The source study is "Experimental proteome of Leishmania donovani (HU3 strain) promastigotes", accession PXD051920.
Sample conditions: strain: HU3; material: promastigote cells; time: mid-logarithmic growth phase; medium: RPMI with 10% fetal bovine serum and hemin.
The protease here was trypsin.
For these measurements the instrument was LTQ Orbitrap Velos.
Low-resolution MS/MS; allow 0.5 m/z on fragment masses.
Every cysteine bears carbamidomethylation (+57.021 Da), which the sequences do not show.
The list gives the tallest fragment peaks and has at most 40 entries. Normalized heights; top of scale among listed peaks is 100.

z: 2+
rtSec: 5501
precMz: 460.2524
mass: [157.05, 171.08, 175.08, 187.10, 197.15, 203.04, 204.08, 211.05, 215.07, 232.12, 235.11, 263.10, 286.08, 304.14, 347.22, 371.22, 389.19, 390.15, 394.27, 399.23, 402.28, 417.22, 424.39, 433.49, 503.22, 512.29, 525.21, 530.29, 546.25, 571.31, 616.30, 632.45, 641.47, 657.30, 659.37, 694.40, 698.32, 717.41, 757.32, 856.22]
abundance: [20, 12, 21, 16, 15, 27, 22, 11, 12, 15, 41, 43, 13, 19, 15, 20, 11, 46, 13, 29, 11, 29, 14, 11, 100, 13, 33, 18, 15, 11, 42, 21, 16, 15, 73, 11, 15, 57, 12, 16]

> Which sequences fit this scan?
SDTILWGK
Confidence in the match: 0.99

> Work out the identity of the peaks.
- y4+, 503.22
- y6+, 717.41
- y3+, 390.15
- y5+, 616.30
- b4-H2O+, 399.23
- b4+, 417.22
- b2+, 203.04
- y2+, 204.08
- a2+, 175.08
- b3+, 304.14
- b5+, 530.29
- y2-NH3+, 187.10
- b6-H2O+, 698.32
- b5-H2O+, 512.29
- b3-H2O+, 286.08
- a4+, 389.19

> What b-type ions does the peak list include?
b2, b3, b4 and b5.

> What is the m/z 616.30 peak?
The identity of the m/z 616.30 peak is y5+: the last 5 residues (ILWGK), charge 1+.